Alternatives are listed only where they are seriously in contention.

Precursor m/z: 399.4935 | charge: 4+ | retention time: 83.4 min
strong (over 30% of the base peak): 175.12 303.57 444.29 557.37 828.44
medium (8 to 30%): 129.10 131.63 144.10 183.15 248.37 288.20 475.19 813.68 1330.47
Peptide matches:
* SKAEELGLPILGVLR: 0.90
Error: -0.3 ppm; Share of listed intensity explained: 57%; Backbone bonds with an ion: 5 of 14; Protein: Acetyl-CoA acyltransferase 1 (ACAA1, Q3ZC41); Residues the ladder does not order: S1-L8, P9-I10, G12-V13
Peak identities:
y1 175.12
y2 288.20
y4 444.29
y5 557.37
b8 828.44

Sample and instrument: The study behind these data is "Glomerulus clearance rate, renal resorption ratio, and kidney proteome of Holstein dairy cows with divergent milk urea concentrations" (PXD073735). Taxon: Bos taurus. Sample conditions: strain: German Holstein; material: kidney cortex and medulla; medium: total mixed ration, 15% crude protein. The protein sample was treated with trypsin for digestion. The instrument in this experiment was Q Exactive HF.